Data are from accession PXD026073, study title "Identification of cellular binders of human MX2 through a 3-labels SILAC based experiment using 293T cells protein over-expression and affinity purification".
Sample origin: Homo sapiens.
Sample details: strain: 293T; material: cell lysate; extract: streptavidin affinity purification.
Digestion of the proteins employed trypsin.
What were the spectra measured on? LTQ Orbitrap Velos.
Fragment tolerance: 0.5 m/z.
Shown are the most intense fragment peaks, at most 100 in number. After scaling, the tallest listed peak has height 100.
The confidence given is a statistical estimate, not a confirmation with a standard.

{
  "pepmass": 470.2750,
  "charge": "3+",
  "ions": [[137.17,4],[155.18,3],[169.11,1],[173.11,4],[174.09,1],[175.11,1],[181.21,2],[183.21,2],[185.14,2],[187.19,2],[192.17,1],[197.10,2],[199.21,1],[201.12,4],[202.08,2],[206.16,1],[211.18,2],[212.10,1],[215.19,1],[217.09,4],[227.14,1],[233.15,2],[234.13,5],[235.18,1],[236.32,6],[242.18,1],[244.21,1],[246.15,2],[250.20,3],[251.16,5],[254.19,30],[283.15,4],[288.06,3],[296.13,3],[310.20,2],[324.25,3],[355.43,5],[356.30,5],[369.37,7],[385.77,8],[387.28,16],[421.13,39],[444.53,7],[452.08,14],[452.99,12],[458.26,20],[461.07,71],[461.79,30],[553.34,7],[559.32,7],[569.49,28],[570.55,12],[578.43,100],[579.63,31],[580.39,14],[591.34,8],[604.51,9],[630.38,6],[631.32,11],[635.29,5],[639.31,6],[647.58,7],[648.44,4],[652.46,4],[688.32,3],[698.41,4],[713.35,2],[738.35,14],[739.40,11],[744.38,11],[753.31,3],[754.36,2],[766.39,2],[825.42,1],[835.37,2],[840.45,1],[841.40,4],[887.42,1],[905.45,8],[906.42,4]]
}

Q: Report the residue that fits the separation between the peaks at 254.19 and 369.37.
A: The spacing comes out at 115.18. That corresponds to aspartate (D), residue mass 115.03.

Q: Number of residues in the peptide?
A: Its length is 12 residues.

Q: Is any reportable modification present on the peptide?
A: Yes. Mods: a heavy SILAC label on K2 and a heavy SILAC label on K12.

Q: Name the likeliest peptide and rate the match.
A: NK[Label:13C(6)15N(2)]PILHTDLDVK[Label:13C(6)15N(2)]
Confidence in the match: very strong, 99%

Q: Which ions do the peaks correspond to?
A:
m/z 578.43: b10++
m/z 461.07: b4
m/z 254.19: y2
m/z 569.49: b10-H2O++
m/z 387.28: y10+++
m/z 369.37: y3
m/z 236.32: y2-H2O
m/z 356.30: b6++
m/z 251.16: b2
m/z 698.41: y6
m/z 137.17: y1-H2O
m/z 155.18: y1

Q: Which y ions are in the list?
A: y1, y2, y3, y6 and y10.

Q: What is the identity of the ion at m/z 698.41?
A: Identity of m/z 698.41: y6 - the last 6 residues (TDLDVK), charge 1+.

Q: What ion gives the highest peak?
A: The ion at m/z 578.43 is b10++, corresponding to the first 10 residues (NKPILHTDLD), charge 2+.